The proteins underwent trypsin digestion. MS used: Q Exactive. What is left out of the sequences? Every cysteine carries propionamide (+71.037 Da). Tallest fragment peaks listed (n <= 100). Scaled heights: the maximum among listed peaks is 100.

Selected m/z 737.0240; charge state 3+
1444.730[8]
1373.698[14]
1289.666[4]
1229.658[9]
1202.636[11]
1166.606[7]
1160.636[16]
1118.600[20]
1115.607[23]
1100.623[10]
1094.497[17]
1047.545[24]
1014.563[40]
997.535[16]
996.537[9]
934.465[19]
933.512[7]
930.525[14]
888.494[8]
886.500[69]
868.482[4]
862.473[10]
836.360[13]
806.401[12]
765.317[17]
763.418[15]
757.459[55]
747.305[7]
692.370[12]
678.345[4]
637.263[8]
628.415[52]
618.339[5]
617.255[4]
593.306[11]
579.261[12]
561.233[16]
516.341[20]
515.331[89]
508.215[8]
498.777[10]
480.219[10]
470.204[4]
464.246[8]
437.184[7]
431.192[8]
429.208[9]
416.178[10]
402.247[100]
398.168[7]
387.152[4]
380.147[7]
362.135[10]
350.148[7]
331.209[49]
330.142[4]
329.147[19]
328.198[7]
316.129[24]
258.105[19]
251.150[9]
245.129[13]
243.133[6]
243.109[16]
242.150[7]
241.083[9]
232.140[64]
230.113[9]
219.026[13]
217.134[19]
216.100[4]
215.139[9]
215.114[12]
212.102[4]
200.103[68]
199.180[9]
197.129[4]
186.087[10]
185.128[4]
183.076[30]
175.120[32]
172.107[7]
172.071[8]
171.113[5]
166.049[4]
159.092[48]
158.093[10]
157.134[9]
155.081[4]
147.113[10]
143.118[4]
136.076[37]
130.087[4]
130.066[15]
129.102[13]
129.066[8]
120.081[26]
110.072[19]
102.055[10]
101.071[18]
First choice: AQESYWAGNSTQEELLAVGR
Confidence in the match: confident, 99%
Precursor mass error: +2.5 ppm
Matched intensity: 67%
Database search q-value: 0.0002
Precursor neutral mass: 2208.050 Da
Peaks accounted for:
175.120  y1
232.140  y2
331.209  y3
402.247  y4
515.331  y5
628.415  y6
757.459  y7
886.500  y8
1014.563  y9
1115.607  y10
1202.636  y11
1373.698  y13
1444.730  y14
200.103  b2
329.147  b3
416.178  b4
765.317  b6
836.360  b7
158.093  y1-NH3
215.114  y2-NH3
868.482  y8-H2O
997.535  y9-NH3
498.777  y9-H2O^2
593.306  y11-NH3^2
678.345  y13-H2O^2
183.076  b2-NH3
398.168  b4-H2O
561.233  b5-H2O
747.305  b6-H2O
172.107  a2
129.066  int(AG)
143.118  int(AV-CO)
157.134  int(LA-CO)
171.113  int(AV)
172.071  int(GN)
185.128  int(LA)
212.102  int(TQ-H2O)
215.139  int(EL-CO)
230.113  int(TQ)
243.109  int(AGN)
243.133  int(EL)
330.142  int(AGNS)
350.148  int(YW)
362.135  int(ESY-H2O)
380.147  int(ESY)
387.152  int(QEE)
431.192  int(NSTQ)
437.184  int(SYW)
101.071  imm. Q
102.055  imm. E
136.076  imm. Y
159.092  imm. W